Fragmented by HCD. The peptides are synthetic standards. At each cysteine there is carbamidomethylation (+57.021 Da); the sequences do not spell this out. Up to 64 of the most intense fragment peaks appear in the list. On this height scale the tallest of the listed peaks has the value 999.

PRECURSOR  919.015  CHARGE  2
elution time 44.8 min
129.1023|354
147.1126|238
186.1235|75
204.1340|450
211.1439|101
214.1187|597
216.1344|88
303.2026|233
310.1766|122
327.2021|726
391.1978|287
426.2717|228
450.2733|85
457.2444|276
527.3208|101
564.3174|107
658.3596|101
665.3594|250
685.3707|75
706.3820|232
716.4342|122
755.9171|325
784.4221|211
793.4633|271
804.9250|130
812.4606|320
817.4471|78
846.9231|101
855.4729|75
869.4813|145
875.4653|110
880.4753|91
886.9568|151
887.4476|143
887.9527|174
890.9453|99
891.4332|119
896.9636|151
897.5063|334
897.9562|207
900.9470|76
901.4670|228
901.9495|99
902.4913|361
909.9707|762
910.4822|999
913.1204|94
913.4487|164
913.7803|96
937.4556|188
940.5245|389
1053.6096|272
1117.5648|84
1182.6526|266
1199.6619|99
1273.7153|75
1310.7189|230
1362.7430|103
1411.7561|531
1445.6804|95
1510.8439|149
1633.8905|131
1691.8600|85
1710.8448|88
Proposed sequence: VNIVTQEIFKTNFVGK
Match probability: 99%
Other contenders: none
PTMs: none
Elemental formula: C85H137N21O24
Calculated mass: 1836.0145 Da
Matched intensity: 56%
Cleavages seen: 15 of 15
Order taken from the database: none
Annotated peaks:
129.1023,y1-H2O
147.1126,y1
186.1235,a2
204.1340,y2
214.1187,b2
303.2026,y3
310.1766,b3-NH3
327.2021,b3
426.2717,b4
450.2733,y4
527.3208,b5
564.3174,y5
665.3594,y6
685.3707,b12-H2O^2+
706.3820,y12^2+
755.9171,y13^2+
784.4221,b7
793.4633,y7
812.4606,y14^2+
817.4471,b14^2+
869.4813,y15^2+
880.4753,b8-NH3
897.5063,b8
940.5245,y8
1053.6096,y9
1182.6526,y10
1273.7153,b11
1310.7189,y11
1411.7561,y12
1510.8439,y13
1633.8905,b14